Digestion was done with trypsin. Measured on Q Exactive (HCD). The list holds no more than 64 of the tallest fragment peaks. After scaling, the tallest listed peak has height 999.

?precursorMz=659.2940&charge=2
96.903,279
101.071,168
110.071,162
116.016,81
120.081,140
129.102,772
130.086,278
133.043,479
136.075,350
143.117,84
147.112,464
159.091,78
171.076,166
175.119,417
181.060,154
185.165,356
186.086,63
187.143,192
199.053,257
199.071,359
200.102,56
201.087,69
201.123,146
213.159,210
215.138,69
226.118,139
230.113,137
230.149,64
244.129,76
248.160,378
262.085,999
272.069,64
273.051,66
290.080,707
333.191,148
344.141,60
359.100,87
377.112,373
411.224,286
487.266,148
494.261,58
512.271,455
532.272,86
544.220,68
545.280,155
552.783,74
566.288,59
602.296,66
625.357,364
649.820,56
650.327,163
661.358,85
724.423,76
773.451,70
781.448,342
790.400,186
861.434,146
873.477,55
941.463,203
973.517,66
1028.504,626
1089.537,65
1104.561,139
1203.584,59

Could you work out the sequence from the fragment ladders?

The precursor, m/z 659.2940 with charge state 2+, has neutral mass 1316.573 Da.

y-ion ladder, read starting at the C-terminus, from H2O plus a proton (19.018):
y1 147.112: +128.094 = K
y2 248.160: +101.048 = T
y3 411.224: +163.064 = Y
y4 512.271: +101.047 = T
y5 625.357: +113.086 = L/I
y6 724.423: +99.066 = V
y7 781.448: +57.025 = G
y9 1028.504: +247.056 = a mass that would fit C(+57.02) + S
Last y -> MH+ (whole peptide): 289.08 = a mass that would fit C(+57.02) + E

We read the b series from the N-terminus, starting from a proton (1.007):
b2 290.080: +289.073 = a mass that would fit C(+57.02) + E
b3 377.112: +87.032 = S

From b 377.112, y 781.448 and the neutral mass: 160.03 = C(+57.02)

Together the steps give {289.073}SC[Carbamidomethyl]GVLTYTK, with each open stretch written as its mass. L stands for leucine or isoleucine, which have the same mass.

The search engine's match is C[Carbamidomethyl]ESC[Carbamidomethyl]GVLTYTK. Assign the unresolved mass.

- C[Carbamidomethyl]E: calculated 289.073, observed 289.073
The peptide's calculated mass is 1316.574 Da.

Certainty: almost certain, 99%
Peak assignments:
y1-H2O 129.102
y1-NH3 130.086
a1 133.043
imm. Y 136.075
y1 147.112
int(VL-CO) 185.165
int(LT-CO) 187.143
int(VL) 213.159
int(LT) 215.138
y2-H2O 230.149
y2 248.160
a2 262.085
b2-H2O 272.069
b2 290.080
b3-H2O 359.100
b3 377.112
y3 411.224
y4-H2O 494.261
y4 512.271
y5 625.357
y6 724.423
y7 781.448
y9 1028.504